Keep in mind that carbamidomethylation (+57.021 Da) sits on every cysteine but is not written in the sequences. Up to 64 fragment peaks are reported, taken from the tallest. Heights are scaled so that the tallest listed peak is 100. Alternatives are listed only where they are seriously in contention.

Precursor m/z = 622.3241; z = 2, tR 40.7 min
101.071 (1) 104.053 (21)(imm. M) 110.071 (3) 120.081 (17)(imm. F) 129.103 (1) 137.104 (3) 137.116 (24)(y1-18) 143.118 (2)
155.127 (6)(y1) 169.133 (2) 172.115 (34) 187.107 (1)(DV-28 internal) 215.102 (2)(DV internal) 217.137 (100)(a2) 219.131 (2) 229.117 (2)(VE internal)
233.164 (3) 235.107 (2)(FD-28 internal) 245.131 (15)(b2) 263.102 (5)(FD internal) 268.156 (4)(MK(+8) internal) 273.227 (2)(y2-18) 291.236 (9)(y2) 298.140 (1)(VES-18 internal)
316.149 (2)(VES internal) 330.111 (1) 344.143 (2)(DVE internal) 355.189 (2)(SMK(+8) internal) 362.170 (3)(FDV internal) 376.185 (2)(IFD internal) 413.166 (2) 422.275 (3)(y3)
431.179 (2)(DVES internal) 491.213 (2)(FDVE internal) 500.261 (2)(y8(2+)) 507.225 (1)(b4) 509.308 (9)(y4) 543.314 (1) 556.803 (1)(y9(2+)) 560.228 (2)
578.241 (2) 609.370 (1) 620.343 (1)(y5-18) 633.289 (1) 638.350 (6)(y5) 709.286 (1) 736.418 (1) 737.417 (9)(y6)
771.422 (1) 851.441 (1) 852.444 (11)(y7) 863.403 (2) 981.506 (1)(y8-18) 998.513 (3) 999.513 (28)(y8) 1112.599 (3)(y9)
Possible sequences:
#1 MIFDVESMK(+8)K(+8), firm
Modifications: a heavy SILAC label on K9 and a heavy SILAC label on K10
Elemental formula: C42[13C]12H90N8[15N]4O16S2
Monoisotopic mass: 1242.6323 Da
Precursor error: +1.1 ppm
Intensity explained: 81%
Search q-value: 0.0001
Protein match: Poly [ADP-ribose] polymerase 1 (PARP1, P09874)
Organism: Homo sapiens
Stretches of unproven order: none

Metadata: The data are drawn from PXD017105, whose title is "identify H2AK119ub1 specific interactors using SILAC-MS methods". Material from Homo sapiens was analysed. enzyme=trypsin. Precursors were fragmented using HCD; instrument: Q Exactive.